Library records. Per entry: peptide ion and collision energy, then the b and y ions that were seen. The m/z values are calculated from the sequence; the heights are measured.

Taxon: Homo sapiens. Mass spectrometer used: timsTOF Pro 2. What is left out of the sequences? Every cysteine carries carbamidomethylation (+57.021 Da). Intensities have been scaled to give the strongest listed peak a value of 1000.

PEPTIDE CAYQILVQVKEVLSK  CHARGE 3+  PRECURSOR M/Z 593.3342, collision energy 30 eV
• 232.075 — 395 <b_2>
• 234.145 — 784 <y_2>
• 347.229 — 344 <y_3>
• 395.138 — 743 <b_3>
• 515.319 — 574 <y_9++>
• 523.197 — 436 <b_4>
• 571.861 — 620 <y_10++>
• 575.340 — 477 <y_5>
• 628.403 — 631 <y_11++>
• 636.281 — 559 <b_5>
• 666.853 — 1000 <b_11++>
• 692.432 — 544 <y_12++>
• 703.435 — 349 <y_6>
• 716.387 — 267 <b_12++>
• 749.365 — 395 <b_6>
• 773.964 — 866 <y_13++>
• 802.503 — 898 <y_7>
• 809.482 — 713 <y_14++>
• 848.433 — 456 <b_7>
• 930.562 — 277 <y_8>
• 1029.630 — 210 <y_9>
• 1142.714 — 497 <y_10>
• 1255.798 — 231 <y_11>

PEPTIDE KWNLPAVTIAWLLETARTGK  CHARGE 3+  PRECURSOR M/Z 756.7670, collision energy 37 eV
• 305.182 — 733 <y_3>
• 315.182 — 708 <b_2>
• 381.709 — 708 <y_7++>
• 429.224 — 863 <b_3>
• 438.251 — 900 <y_8++>
• 461.283 — 739 <y_4>
• 494.793 — 1000 <y_9++>
• 512.303 — 833 <b_9++>
• 532.320 — 428 <y_5>
• 542.309 — 900 <b_4>
• 547.821 — 541 <b_10++>
• 587.833 — 541 <y_10++>
• 623.351 — 571 <y_11++>
• 633.368 — 236 <y_6>
• 679.893 — 609 <y_12++>
• 697.403 — 658 <b_12++>
• 710.398 — 497 <b_6>
• 762.410 — 975 <y_7>
• 779.951 — 633 <y_14++>
• 809.467 — 627 <b_7>
• 863.996 — 733 <y_16++>
• 875.495 — 702 <y_8>
• 910.515 — 509 <b_8>
• 920.538 — 590 <y_17++>
• 977.560 — 385 <y_18++>
• 988.579 — 640 <y_9>
• 1023.599 — 503 <b_9>
• 1070.599 — 280 <y_19++>
• 1094.636 — 422 <b_10>
• 1174.658 — 255 <y_10>
• 1245.695 — 478 <y_11>
• 1280.715 — 428 <b_11>
• 1358.779 — 348 <y_12>

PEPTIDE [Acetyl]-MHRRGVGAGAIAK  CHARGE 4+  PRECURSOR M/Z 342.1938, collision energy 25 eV
• 312.163 — 705 <b_4++>
• 331.234 — 724 <y_3>
• 340.674 — 70 <b_5++>
• 402.271 — 564 <y_4>
• 418.719 — 1000 <b_7++>
• 454.238 — 673 <b_8++>
• 459.293 — 769 <y_5>
• 482.748 — 218 <b_9++>
• 518.267 — 814 <b_10++>

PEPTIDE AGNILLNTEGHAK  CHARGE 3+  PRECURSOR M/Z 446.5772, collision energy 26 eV
• 271.140 — 719 <y_5++>
• 355.209 — 498 <y_3>
• 356.193 — 627 <b_4>
• 412.230 — 1000 <y_4>
• 541.273 — 489 <y_5>
• 548.311 — 594 <y_10++>
• 560.791 — 470 <b_11++>
• 642.321 — 419 <y_6>
• 756.363 — 415 <y_7>
• 869.448 — 318 <y_8>
• 982.532 — 369 <y_9>

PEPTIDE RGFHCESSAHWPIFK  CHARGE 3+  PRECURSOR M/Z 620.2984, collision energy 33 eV
• 294.181 — 605 <y_2>
• 329.648 — 237 <b_5++>
• 361.198 — 292 <b_3>
• 394.169 — 320 <b_6++>
• 407.265 — 148 <y_3>
• 437.685 — 870 <b_7++>
• 481.201 — 416 <b_8++>
• 498.257 — 491 <b_4>
• 504.318 — 1000 <y_4>
• 516.719 — 395 <b_9++>
• 536.782 — 186 <y_9++>
• 585.249 — 629 <b_10++>
• 601.304 — 474 <y_10++>
• 678.289 — 718 <b_11++>
• 681.319 — 426 <y_11++>
• 690.397 — 244 <y_5>
• 726.815 — 388 <b_12++>
• 749.848 — 234 <y_12++>
• 783.357 — 457 <b_13++>
• 787.330 — 186 <b_6>
• 823.383 — 210 <y_13++>
• 827.456 — 230 <y_6>
• 856.891 — 457 <b_14++>
• 874.362 — 179 <b_7>
• 898.493 — 165 <y_7>
• 961.394 — 69 <b_8>
• 985.525 — 210 <y_8>
• 1032.432 — 395 <b_9>
• 1072.557 — 416 <y_9>
• 1169.490 — 182 <b_10>
• 1361.631 — 141 <y_11>

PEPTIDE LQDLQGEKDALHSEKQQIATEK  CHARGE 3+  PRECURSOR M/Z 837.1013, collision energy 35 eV
• 598.320 — 804 <b_5>
• 945.536 — 533 <y_8>
• 956.492 — 1000 <y_17++>
• 1027.505 — 804 <b_9>
• 1067.050 — 589 <b_19++>
• 1074.579 — 598 <y_9>
• 1134.577 — 607 <y_20++>

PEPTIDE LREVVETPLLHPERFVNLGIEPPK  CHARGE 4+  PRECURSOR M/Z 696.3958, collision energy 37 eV
• 244.166 — 571 <y_2>
• 341.218 — 508 <y_3>
• 399.235 — 393 <b_3>
• 462.761 — 702 <b_8++>
• 498.303 — 293 <b_4>
• 583.345 — 523 <y_5>
• 597.372 — 508 <b_5>
• 635.369 — 670 <y_11++>
• 640.366 — 519 <y_6>
• 644.375 — 618 <b_11++>
• 692.901 — 728 <b_12++>
• 699.891 — 335 <y_12++>
• 726.414 — 618 <b_6>
• 748.417 — 733 <y_13++>
• 816.946 — 1000 <y_14++>
• 827.462 — 702 <b_7>
• 867.493 — 519 <y_8>
• 873.489 — 293 <y_15++>
• 909.007 — 461 <b_15++>
• 930.031 — 340 <y_16++>
• 966.562 — 429 <y_9>
• 978.557 — 749 <y_17++>
• 1029.081 — 555 <y_18++>
• 1037.599 — 529 <b_9>
• 1072.105 — 523 <b_18++>
• 1093.602 — 440 <y_19++>
• 1100.615 — 414 <b_19++>
• 1150.683 — 393 <b_10>
• 1157.157 — 618 <b_20++>
• 1221.679 — 539 <b_21++>

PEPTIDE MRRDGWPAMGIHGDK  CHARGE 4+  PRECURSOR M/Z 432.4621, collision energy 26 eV
• 228.614 — 43 <y_4++>
• 308.653 — 536 <b_5++>
• 319.161 — 429 <y_3>
• 379.187 — 475 <y_7++>
• 401.693 — 1000 <b_6++>
• 450.219 — 450 <b_7++>
• 456.220 — 465 <y_4>
• 463.232 — 408 <y_9++>
• 485.737 — 904 <b_8++>
• 551.258 — 383 <b_9++>
• 556.271 — 401 <y_10++>
• 569.304 — 298 <y_5>
• 579.768 — 879 <b_10++>
• 584.782 — 138 <y_11++>
• 616.298 — 337 <b_5>
• 626.326 — 340 <y_6>
• 636.310 — 571 <b_11++>
• 704.840 — 32 <b_12++>
• 757.366 — 943 <y_7>
• 798.397 — 302 <y_14++>
• 802.378 — 727 <b_6>
• 828.403 — 213 <y_8>
• 925.456 — 216 <y_9>
• 1158.530 — 238 <b_10>

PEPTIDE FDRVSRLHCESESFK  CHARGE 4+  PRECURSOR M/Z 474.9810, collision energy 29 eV
• 263.103 — 221 <b_2>
• 294.181 — 517 <y_2>
• 381.206 — 935 <b_6++>
• 381.213 — 1000 <y_3>
• 419.204 — 162 <b_3>
• 437.748 — 200 <b_7++>
• 443.684 — 218 <y_7++>
• 506.278 — 894 <b_8++>
• 510.256 — 307 <y_4>
• 518.272 — 134 <b_4>
• 586.293 — 415 <b_9++>
• 597.288 — 593 <y_5>
• 605.304 — 90 <b_5>
• 650.814 — 371 <b_10++>
• 690.322 — 200 <y_11++>
• 694.330 — 431 <b_11++>
• 726.330 — 336 <y_6>
• 739.856 — 159 <y_12++>
• 758.852 — 223 <b_12++>
• 761.405 — 82 <b_6>
• 802.368 — 144 <b_13++>
• 874.489 — 66 <b_7>
• 886.361 — 187 <y_7>
• 1023.420 — 161 <y_8>
• 1300.621 — 85 <b_10>